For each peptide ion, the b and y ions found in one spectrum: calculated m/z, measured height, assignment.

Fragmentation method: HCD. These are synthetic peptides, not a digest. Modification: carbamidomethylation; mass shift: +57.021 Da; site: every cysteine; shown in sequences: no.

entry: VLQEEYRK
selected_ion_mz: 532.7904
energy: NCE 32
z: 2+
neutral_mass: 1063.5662
peak_mz: [147.113, 213.160, 303.214, 341.218, 426.714, 466.277, 470.261, 483.256, 595.320, 724.362, 852.421, 918.468, 965.505]
y: [3.0, 29.0, 4.0, 7.0, 31.0, 16.0, 2.0, 55.0, 21.0, 64.0, 100.0, 2.0, 15.0]
annotation: ["y1", "b2", "y2", "b3", "y6++", "y3", "b4", "y7++", "y4", "y5", "y6", "b7", "y7"]

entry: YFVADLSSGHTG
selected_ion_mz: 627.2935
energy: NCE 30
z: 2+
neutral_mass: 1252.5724
peak_mz: [177.087, 311.139, 314.146, 371.167, 410.207, 458.199, 481.245, 545.231, 596.271, 658.315, 773.342, 844.380, 943.448, 1090.516]
y: [1.0, 100.0, 11.0, 6.0, 15.0, 12.0, 2.0, 21.0, 2.0, 14.0, 21.0, 43.0, 40.0, 5.0]
annotation: ["y2", "b2", "y3", "y4", "b3", "y5", "b4", "y6", "b5", "y7", "y8", "y9", "y10", "y11"]

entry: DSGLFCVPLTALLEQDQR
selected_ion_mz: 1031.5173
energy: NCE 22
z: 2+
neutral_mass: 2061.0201
peak_mz: [175.119, 260.088, 303.178, 373.172, 418.204, 520.240, 546.263, 642.351, 675.306, 680.271, 771.901, 779.339, 788.390, 845.435, 901.474, 930.488, 972.511, 989.476, 1073.559, 1090.524, 1161.561, 1186.643, 1274.645, 1283.695, 1382.764, 1387.729, 1516.772, 1542.794, 1689.863]
y: [2.0, 3.0, 5.0, 10.0, 4.0, 13.0, 7.0, 2.0, 14.0, 14.0, 2.0, 52.0, 11.0, 9.0, 8.0, 2.0, 9.0, 3.0, 8.0, 4.0, 3.0, 2.0, 4.0, 100.0, 10.0, 3.0, 2.0, 11.0, 3.0]
annotation: ["y1", "b3", "y2", "b4", "y3", "b5", "y4", "y11++", "y5", "b6", "y13++", "b7", "y6", "y14++", "y7", "y16++", "y8", "b9", "y9", "b10", "b11", "y10", "b12", "y11", "y12", "b13", "b14", "y13", "y14"]

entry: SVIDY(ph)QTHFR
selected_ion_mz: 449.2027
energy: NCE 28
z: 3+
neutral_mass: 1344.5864
peak_mz: [175.119, 187.108, 322.187, 459.246, 466.195, 523.708, 560.294, 580.250, 688.353, 931.382, 1046.409]
y: [18.0, 38.0, 25.0, 33.0, 35.0, 87.0, 29.0, 100.0, 17.0, 21.0, 43.0]
annotation: ["y1", "b2", "y2", "y3", "y6++", "y7++", "y4", "y8++", "y5", "y6", "y7"]

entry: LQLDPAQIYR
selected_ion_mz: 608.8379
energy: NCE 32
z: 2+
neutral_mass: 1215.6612
peak_mz: [175.119, 242.150, 338.182, 355.234, 374.211, 451.266, 470.261, 579.325, 638.351, 650.362, 747.415, 862.442, 975.526, 1103.584]
y: [3.0, 38.0, 3.0, 2.0, 6.0, 3.0, 2.0, 3.0, 1.0, 3.0, 100.0, 21.0, 40.0, 2.0]
annotation: ["y1", "b2", "y2", "b3", "y6++", "y3", "b4", "y4", "b6", "y5", "y6", "y7", "y8", "y9"]

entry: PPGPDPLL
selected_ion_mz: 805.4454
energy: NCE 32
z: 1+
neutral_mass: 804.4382
peak_mz: [195.113, 252.134, 342.239, 464.214, 554.318, 611.340, 674.351, 708.393]
y: [2.0, 3.0, 12.0, 100.0, 4.0, 4.0, 4.0, 23.0]
annotation: ["b2", "b3", "y3", "b5", "y5", "y6", "b7", "y7"]

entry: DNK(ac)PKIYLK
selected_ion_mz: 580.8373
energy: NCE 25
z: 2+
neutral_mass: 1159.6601
peak_mz: [147.113, 230.077, 260.197, 400.183, 423.260, 451.243, 466.302, 507.785, 523.324, 536.344, 738.414, 761.492, 901.478, 931.598, 1014.562]
y: [29.0, 3.0, 12.0, 45.0, 12.0, 3.0, 18.0, 2.0, 100.0, 5.0, 11.0, 84.0, 22.0, 7.0, 25.0]
annotation: ["y1", "b2", "y2", "b3", "y3", "b7++", "y7++", "b8++", "y8++", "y4", "b6", "y6", "b7", "y7", "b8"]